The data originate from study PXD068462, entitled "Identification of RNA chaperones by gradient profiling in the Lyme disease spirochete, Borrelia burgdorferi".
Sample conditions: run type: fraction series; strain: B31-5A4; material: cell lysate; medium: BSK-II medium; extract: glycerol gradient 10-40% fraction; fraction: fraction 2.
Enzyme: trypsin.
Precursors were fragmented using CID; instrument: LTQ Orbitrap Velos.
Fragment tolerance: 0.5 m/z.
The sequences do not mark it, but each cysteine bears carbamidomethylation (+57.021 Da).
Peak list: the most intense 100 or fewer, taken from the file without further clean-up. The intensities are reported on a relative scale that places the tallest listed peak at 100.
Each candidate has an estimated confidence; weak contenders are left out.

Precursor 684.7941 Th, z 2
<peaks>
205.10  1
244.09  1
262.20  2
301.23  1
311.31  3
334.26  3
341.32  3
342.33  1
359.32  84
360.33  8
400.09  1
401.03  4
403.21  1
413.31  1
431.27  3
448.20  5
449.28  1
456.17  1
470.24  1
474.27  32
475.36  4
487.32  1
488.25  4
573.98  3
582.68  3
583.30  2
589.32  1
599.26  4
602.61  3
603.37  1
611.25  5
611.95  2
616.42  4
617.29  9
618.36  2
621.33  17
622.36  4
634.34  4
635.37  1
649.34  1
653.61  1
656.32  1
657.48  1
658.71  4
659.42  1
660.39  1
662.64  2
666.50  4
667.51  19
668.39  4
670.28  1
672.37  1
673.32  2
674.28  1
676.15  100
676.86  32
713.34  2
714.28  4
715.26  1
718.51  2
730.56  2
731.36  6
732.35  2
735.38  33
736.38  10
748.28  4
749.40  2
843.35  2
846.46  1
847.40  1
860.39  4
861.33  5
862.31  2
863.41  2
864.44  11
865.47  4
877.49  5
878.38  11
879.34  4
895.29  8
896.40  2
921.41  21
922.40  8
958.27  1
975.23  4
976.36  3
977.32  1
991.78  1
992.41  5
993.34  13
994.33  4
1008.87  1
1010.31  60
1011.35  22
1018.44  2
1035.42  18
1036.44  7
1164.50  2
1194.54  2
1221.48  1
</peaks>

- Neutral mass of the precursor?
  Computed: 1367.574 Da. Method: (m/z − 1.00728) × 2.

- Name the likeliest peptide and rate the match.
  FGENGENFDPSR [0.99]

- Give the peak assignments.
    334.26 b3
  359.32 y3
  360.33 y3 isotope
  431.27 b4-NH3
  448.20 b4
  449.28 b4 isotope
  474.27 y4
  475.36 y4 isotope
  488.25 b5-NH3
  611.25 y11^2
  617.29 b6-NH3
  618.36 b6-NH3 isotope
  621.33 y5
  622.36 y5 isotope
  634.34 b6
  635.37 b6 isotope
  676.15 precursor-H2O^2
  731.36 b7-NH3
  732.35 b7-NH3 isotope
  735.38 y6
  736.38 y6 isotope
  748.28 b7
  749.40 b7 isotope
  864.44 y7
  865.47 y7 isotope
  877.49 b8-H2O
  878.38 b8-NH3
  879.34 b8-NH3 isotope
  895.29 b8
  896.40 b8 isotope
  921.41 y8
  922.40 y8 isotope
  992.41 b9-H2O
  993.34 b9-NH3
  994.33 b9-NH3 isotope
  1010.31 b9
  1011.35 b9 isotope
  1035.42 y9
  1036.44 y9 isotope

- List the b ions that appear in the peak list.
  b3, b4, b6, b7, b8 and b9.

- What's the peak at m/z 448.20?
  Peak m/z 448.20 -> b4: the first 4 residues (FGEN), charge 1+.